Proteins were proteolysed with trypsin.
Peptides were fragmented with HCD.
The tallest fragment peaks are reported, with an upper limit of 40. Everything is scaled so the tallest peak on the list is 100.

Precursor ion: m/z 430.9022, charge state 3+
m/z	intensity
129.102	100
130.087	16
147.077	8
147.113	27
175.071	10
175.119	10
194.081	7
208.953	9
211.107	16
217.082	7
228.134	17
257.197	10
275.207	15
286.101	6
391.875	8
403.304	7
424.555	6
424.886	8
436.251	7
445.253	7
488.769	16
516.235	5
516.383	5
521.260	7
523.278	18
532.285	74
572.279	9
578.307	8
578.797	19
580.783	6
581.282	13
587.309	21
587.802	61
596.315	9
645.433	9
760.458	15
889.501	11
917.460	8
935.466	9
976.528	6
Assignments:
  147.11 y1
  275.21 y2
  403.30 y3
  516.38 y4
  645.43 y5
  760.46 y6
  889.50 y7
  445.25 y7(2+)
  976.53 y8
  488.77 y8(2+)
  532.29 y9(2+)
  596.32 y10(2+)
  228.13 b2
  129.10 y1-H2O
  130.09 y1-NH3
  257.20 y2-H2O
  436.25 y7-H2O(2+)
  523.28 y9-H2O(2+)
  587.31 y10-H2O(2+)
  587.80 y10-NH3(2+)
  211.11 b2-NH3
  147.08 SS-CO internal
  175.07 SS internal
  217.08 SE internal
ID: VQSSEDELKKK, probability 0.99
Modifications: none | Elemental formula: C54H95N15O21 | Monoisotopic mass: 1289.6827 Da | Cleavages seen: 10 of 10 | Observed mass: 1289.685 Da